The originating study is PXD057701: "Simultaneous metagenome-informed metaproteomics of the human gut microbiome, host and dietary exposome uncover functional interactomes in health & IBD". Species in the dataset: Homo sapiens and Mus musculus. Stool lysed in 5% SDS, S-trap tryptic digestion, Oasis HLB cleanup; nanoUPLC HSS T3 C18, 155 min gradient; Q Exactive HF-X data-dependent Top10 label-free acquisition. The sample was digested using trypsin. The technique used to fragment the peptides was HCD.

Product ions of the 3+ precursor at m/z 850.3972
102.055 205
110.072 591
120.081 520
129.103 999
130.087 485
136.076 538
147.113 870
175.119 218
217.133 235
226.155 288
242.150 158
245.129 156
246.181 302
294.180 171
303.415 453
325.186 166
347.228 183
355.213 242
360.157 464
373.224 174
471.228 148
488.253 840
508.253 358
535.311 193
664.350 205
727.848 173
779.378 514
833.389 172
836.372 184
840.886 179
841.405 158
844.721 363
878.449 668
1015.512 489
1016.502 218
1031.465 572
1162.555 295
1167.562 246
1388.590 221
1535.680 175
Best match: KPFDPENTEEAEFHVDESTTVK (confidence 99%)
PTMs: none | Formula: C111H165N27O42 | Calculated mass: 2548.1605 Da | Mass error: +3.6 ppm | Explained intensity: 74% | Backbone bonds with an ion: 11 of 21 | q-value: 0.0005 | Order taken from the database: K1-P2, P5-F13, S18-T19
Marked peaks:
102.055 205 imm(E)
110.072 591 imm(H)
120.081 520 imm(F)
129.103 999 y1-H2O
130.087 485 y1-NH3
136.076 538 n/a
147.113 870 y1
175.119 218 n/a
217.133 235 int(PF-CO)
226.155 288 b2
242.150 158 n/a
245.129 156 int(PF)
246.181 302 y2
294.180 171 n/a
303.415 453 n/a
325.186 166 n/a
347.228 183 y3
355.213 242 b3-H2O
360.157 464 int(PFD)
373.224 174 b3
471.228 148 b4-NH3
488.253 840 b4
508.253 358 y9++
535.311 193 y5
664.350 205 y6
727.848 173 n/a
779.378 514 y7
833.389 172 n/a
836.372 184 b14++
840.886 179 n/a
841.405 158 n/a
844.721 363 precursor-NH3+++
878.449 668 y8
1015.512 489 y9
1016.502 218 n/a
1031.465 572 y18++
1162.555 295 n/a
1167.562 246 n/a
1388.590 221 n/a
1535.680 175 n/a